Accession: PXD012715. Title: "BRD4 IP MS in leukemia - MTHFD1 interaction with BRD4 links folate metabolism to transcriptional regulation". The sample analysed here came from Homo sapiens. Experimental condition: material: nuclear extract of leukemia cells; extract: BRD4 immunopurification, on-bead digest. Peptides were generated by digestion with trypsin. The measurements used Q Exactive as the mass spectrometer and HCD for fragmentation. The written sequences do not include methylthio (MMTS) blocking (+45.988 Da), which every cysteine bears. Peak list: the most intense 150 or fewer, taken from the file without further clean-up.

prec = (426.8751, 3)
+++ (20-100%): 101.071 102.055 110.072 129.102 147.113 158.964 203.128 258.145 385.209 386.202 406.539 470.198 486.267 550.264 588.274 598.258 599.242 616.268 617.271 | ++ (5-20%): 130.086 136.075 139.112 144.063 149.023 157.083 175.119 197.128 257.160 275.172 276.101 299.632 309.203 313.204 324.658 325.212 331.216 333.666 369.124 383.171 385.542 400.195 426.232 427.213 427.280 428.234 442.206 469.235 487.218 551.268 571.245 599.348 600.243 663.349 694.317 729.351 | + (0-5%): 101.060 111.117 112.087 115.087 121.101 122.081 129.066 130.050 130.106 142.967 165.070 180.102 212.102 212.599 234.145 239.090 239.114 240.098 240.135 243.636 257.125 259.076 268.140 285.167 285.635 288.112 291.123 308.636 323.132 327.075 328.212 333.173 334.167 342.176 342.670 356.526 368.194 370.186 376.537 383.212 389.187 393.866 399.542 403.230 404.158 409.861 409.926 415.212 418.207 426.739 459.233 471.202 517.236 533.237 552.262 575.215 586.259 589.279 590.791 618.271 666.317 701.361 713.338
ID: QRDSEIM[Oxidation]QQK (confidence 99%)
Molecular formula: C50H87N17O20S; Mass error: +0.1 ppm; Share of listed intensity explained: 49%; Species: Homo sapiens; Measured neutral mass: 1277.603 Da
Matched peaks: 147.113 y1+, 275.172 y2+, 403.230 y3+, 550.264 y4+, 663.349 y5+, 285.167 b2+, 400.195 b3+, 616.268 b5+, 308.636 b5++, 729.351 b6+, 129.102 y1-H2O+, 130.086 y1-NH3+, 257.160 y2-H2O+, 258.145 y2-NH3+, 386.202 y3-NH3+, 486.267 y4-CH4SO+, 533.237 y4-NH3+, 599.348 y5-CH4SO+, 268.140 b2-NH3+, 383.171 b3-NH3+, 470.198 b4-NH3+, 598.258 b5-H2O+, 599.242 b5-NH3+, 299.632 b5-H2O++, 101.071 a1+, 588.274 a5+, 701.361 a6+, 389.187 int. IM[Oxidation]Q, 404.158 int. M[Oxidation]QQ, 102.055 imm. E, 112.087 imm. R-NH3, 130.106 y1-H2O+ 13C, 471.202 b4-NH3+ 13C, 551.268 y4+ 13C, 589.279 a5+ 13C, 600.243 b5-NH3+ 13C, 617.271 b5+ 13C, 618.271 b5+ 13C2